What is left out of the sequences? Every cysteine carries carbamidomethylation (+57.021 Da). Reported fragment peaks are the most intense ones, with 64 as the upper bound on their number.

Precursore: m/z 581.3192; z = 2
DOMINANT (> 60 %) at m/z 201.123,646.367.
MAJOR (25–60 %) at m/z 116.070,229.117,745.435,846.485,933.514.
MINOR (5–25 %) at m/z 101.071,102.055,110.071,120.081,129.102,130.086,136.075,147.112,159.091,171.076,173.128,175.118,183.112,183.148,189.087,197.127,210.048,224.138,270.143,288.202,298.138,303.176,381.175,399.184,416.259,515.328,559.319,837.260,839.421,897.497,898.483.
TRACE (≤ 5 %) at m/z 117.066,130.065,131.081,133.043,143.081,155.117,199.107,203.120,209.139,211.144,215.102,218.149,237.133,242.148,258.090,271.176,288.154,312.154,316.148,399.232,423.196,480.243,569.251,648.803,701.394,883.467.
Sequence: DLSTVMVLQR - 99%
Theoretical neutral mass: 1160.6223 Da; Neutral mass: 1160.624 Da; Order not shown by the fragments: D1-L2
Interpreted peaks:
imm Q	101.071
int(ST-H2O)	171.076
y1	175.118
int(ST)	189.087
a2	201.123
b2	229.117
int(LQ)	242.148
a3	288.154
b3-H2O	298.138
y2	303.176
b3	316.148
b4-H2O	399.184
y3-NH3	399.232
y3	416.259
y4	515.328
y5	646.367
y6	745.435
y7	846.485
y8	933.514

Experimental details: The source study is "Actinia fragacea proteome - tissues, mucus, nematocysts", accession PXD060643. Species of origin: Actinia fragacea. The sample: extract: SDT buffer protein extract, trypsin digest. Protease used: trypsin. The instrument was Q Exactive HF.